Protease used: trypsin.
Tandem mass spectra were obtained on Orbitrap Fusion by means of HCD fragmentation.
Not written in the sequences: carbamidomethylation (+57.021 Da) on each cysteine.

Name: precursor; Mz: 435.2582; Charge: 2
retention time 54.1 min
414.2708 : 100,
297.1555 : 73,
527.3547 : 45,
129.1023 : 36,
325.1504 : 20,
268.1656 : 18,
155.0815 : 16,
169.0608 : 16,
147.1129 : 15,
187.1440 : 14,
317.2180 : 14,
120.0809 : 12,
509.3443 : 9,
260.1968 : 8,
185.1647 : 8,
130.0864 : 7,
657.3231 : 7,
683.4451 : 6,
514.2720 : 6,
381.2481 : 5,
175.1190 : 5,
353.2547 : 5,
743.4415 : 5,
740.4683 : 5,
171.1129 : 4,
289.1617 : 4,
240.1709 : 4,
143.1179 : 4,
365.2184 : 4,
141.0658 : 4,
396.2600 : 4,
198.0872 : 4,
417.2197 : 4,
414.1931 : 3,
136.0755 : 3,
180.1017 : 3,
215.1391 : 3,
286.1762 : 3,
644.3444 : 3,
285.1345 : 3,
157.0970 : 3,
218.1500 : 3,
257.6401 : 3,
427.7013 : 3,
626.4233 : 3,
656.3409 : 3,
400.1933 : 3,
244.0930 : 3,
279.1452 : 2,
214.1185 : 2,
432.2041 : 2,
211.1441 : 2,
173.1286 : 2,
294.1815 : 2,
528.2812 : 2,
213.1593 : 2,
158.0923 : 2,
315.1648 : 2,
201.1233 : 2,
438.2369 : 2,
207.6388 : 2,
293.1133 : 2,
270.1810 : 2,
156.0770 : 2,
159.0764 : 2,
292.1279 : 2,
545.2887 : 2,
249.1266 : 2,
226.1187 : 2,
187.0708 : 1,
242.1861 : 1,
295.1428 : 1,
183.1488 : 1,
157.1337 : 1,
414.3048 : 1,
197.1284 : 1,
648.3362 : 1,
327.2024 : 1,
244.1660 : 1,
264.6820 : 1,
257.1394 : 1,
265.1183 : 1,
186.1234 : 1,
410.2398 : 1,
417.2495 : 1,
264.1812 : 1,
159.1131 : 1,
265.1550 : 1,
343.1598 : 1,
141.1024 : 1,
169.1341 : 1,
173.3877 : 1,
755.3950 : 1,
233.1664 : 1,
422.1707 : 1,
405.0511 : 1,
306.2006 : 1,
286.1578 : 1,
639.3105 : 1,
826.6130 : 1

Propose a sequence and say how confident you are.
EGGVLPGIK 99%

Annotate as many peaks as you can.
mz,ion
147.11,y1
260.20,y2
317.22,y3
414.27,y4
207.64,y4²⁺
527.35,y5
264.18,y5²⁺
626.42,y6
683.45,y7
740.47,y8
187.07,b2
244.09,b3
343.16,b4
129.10,y1-H2O
130.09,y1-NH3
242.19,y2-H2O
396.26,y4-H2O
169.06,b2-H2O
325.15,b4-H2O
438.24,b5-H2O
159.08,a2
315.16,a4
143.12,internal-GI-CO
155.08,internal-PG
157.10,internal-GV
171.11,internal-GI
183.15,internal-LP-CO
185.16,internal-VL-CO
211.14,internal-LP
213.16,internal-VL
214.12,internal-GGV
268.17,internal-LPG
270.18,internal-GVL
327.20,internal-GGVL
381.25,internal-LPGI

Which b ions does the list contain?
b2, b3 and b4.

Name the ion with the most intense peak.
The ion observed at m/z 414.2708 is y4. It represents the last 4 residues (PGIK), charge 1+.